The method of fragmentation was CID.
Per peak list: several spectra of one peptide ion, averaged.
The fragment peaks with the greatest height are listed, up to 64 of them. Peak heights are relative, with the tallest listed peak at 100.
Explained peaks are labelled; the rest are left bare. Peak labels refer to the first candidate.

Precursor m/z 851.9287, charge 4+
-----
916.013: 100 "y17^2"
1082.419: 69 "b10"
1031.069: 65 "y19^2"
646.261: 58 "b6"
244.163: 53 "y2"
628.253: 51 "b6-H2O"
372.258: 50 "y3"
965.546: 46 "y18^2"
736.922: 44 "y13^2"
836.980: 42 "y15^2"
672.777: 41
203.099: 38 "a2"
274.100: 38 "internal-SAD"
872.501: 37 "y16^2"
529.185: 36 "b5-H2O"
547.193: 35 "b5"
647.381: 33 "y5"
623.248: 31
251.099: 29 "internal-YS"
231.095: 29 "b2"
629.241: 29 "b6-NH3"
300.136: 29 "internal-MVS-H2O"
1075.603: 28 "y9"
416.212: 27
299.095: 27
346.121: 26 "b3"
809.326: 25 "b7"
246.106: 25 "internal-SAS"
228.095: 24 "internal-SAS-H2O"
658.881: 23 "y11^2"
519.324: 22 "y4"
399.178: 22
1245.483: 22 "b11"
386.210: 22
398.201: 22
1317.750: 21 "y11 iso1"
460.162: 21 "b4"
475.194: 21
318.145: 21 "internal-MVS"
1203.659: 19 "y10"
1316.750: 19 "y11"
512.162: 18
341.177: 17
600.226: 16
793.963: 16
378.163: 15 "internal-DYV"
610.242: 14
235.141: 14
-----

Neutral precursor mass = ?
3403.686 Da, which is the difference m/z − 1.00728 multiplied by 4.

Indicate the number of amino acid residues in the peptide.
It contains 31 residues.

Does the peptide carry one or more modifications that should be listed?
None.

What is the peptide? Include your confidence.
TEDNSVYSADYVMVSASLGVLQSDLIQFKPK
P(correct): 0.99